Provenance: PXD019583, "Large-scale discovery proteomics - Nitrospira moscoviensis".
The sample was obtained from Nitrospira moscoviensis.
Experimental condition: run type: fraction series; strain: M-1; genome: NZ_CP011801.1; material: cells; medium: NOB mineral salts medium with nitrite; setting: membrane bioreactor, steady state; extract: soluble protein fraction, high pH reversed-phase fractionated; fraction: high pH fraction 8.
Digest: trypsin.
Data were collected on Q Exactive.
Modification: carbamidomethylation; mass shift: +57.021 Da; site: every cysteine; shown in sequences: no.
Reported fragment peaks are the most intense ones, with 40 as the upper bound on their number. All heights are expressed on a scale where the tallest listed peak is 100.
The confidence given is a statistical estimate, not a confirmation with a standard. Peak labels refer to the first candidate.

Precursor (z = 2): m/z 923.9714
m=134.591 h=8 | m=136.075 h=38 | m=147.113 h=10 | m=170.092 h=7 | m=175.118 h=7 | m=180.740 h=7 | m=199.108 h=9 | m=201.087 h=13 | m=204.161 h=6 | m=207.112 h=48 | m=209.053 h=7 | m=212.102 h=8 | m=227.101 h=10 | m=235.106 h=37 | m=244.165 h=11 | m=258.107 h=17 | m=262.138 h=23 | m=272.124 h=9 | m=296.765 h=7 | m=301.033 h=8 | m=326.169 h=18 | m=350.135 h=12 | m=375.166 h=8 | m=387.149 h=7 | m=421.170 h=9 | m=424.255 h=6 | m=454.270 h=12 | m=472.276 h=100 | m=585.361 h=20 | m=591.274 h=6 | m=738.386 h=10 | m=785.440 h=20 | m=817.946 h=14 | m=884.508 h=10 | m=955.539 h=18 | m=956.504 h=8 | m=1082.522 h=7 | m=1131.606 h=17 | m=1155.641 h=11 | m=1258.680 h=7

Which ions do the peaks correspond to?
147.11 -> y1, 262.14 -> y2, 472.28 -> y4, 585.36 -> y5, 785.44 -> y7, 884.51 -> y8, 955.54 -> y9, 1155.64 -> y11, 235.11 -> b2, 421.17 -> b4, 454.27 -> y4-H2O, 207.11 -> a2, 201.09 -> internal AE, 258.11 -> internal ADA, 272.12 -> internal AEA, 326.17 -> internal PLD, 350.14 -> internal YAD, 387.15 -> internal ADAE, 136.08 -> Y immonium

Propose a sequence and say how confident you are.
AYADAEASLAVAELPLDK
Reliability: 0.99
Close rivals: none in contention

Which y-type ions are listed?
y1, y2, y4, y5, y7, y8, y9 and y11.